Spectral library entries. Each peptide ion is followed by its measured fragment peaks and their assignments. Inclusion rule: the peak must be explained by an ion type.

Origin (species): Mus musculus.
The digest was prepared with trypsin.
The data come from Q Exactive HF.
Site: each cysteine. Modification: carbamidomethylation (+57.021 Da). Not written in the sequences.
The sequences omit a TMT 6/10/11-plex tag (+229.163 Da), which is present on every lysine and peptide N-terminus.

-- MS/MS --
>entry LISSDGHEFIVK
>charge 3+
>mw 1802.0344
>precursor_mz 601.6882
#Ion m/z, height, Ion
102.056, 18, E immonium
110.072, 999, H immonium
120.081, 31, F immonium
167.093, 78, internal GH-CO
195.088, 64, internal GH
201.124, 14, internal IS
230.170, 266, whole tag
239.114, 14, internal HE-CO
249.098, 13, internal HE-H2O
249.123, 26, internal EF-CO
267.109, 29, internal HE
277.119, 24, internal EF
315.260, 67, a1
324.130, 32, internal GHE
343.254, 169, b1
359.250, 11, y1-NH3
376.276, 324, y1
428.345, 17, a2
456.339, 137, b2
470.259, 125, b7++
475.345, 332, y2
525.776, 20, b8-H2O++
534.781, 132, b8++
543.371, 61, b3
588.429, 152, y3
608.314, 15, b9++
612.391, 20, b4-H2O
630.402, 25, b4
727.413, 19, b5-H2O
735.498, 153, y4
745.430, 343, b5
774.457, 14, a6
784.444, 27, b6-H2O
802.452, 589, b6
846.531, 21, y5-H2O
864.541, 70, y5
Estimated probability: 99%

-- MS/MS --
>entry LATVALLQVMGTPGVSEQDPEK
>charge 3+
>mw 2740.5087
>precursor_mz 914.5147
#Ion m/z, height, Ion
101.072, 91, Q immonium
104.054, 28, M immonium
155.082, 157, internal PG
159.077, 25, internal GT
199.180, 21, internal LL-CO
200.140, 26, internal QV-CO
227.175, 25, internal LL
228.135, 29, internal QV
230.171, 259, whole tag
242.150, 113, internal LQ
244.093, 21, internal QD
254.150, 64, internal PGV
290.117, 21, internal MGT
315.259, 25, a1
341.183, 20, internal PGVS
343.255, 66, b1
376.276, 251, y1
414.293, 72, b2
470.227, 21, internal PGVSE
497.330, 25, b3-H2O
505.321, 53, y2
515.341, 149, b3
586.417, 31, a4
596.399, 52, b4-H2O
602.373, 999, y3
614.409, 270, b4
657.452, 25, a5
657.844, 29, y10++
685.447, 869, b5
717.400, 99, y4
770.536, 38, a6
798.531, 839, b6
828.434, 30, y5-NH3
845.459, 50, y5
883.619, 22, a7
911.616, 251, b7
974.504, 37, y6
1039.675, 168, b8
1061.534, 97, y7
1138.739, 44, b9
1217.624, 32, y9
1314.676, 106, y10
Estimated probability: 99%

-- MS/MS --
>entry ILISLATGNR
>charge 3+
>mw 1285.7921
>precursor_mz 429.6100
#Ion m/z, height, Ion
112.088, 44, R-NH3 immonium
158.093, 115, y1-NH3
172.072, 33, internal GN
175.119, 245, y1
230.171, 871, whole tag
272.136, 91, y2-NH3
315.260, 338, a1
329.157, 92, y3-NH3
343.255, 913, b1
346.184, 219, y3
447.232, 362, y4
456.339, 999, b2
500.257, 97, y5-H2O
501.243, 27, y5-NH3
518.269, 422, y5
541.428, 30, a3
569.423, 399, b3
631.352, 40, y6
638.446, 357, b4-H2O
656.456, 318, b4
718.380, 62, y7
Estimated probability: 90%

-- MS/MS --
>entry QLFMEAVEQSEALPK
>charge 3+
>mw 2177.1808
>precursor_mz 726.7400
#Ion m/z, height, Ion
101.071, 45, Q immonium
102.056, 133, E immonium
104.053, 59, M immonium
120.081, 112, F immonium
143.118, 33, internal AV-CO
171.113, 29, internal AV
199.072, 54, internal SE-H2O
201.087, 39, internal EA
201.124, 26, internal VE-CO
217.082, 65, internal SE
229.118, 49, internal VE
230.170, 336, whole tag
237.168, 32, y2++
240.098, 94, internal EQ-H2O
258.109, 31, internal EQ
261.091, 52, internal ME
288.120, 55, internal SEA
330.234, 25, a1
358.229, 128, b1
376.276, 285, y1
471.313, 166, b2
473.329, 999, y2
586.415, 95, y3
590.388, 26, a3
618.382, 313, b3
657.452, 75, y4
749.423, 213, b4
786.499, 24, y5
850.471, 53, a5
873.527, 37, y6
878.466, 440, b5
921.509, 43, a6
949.503, 468, b6
1048.572, 137, b7
1177.616, 78, b8
Estimated probability: 99%

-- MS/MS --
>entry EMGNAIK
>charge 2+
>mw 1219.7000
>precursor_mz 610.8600
#Ion m/z, height, Ion
230.170, 999, whole tag
243.109, 26, internal GNA
303.112, 25, internal MGN
331.218, 188, a1
359.213, 288, b1
374.149, 35, internal MGNA
376.276, 375, y1
462.258, 43, a2
489.360, 106, y2
490.254, 96, b2
547.276, 58, b3
560.400, 69, y3
602.345, 29, precursor-NH3++
633.323, 58, a4
661.319, 247, b4
674.441, 32, y4
704.361, 119, a5
731.463, 82, y5
732.356, 239, b5
817.445, 29, a6
845.439, 91, b6
862.505, 83, y6
Estimated probability: 99%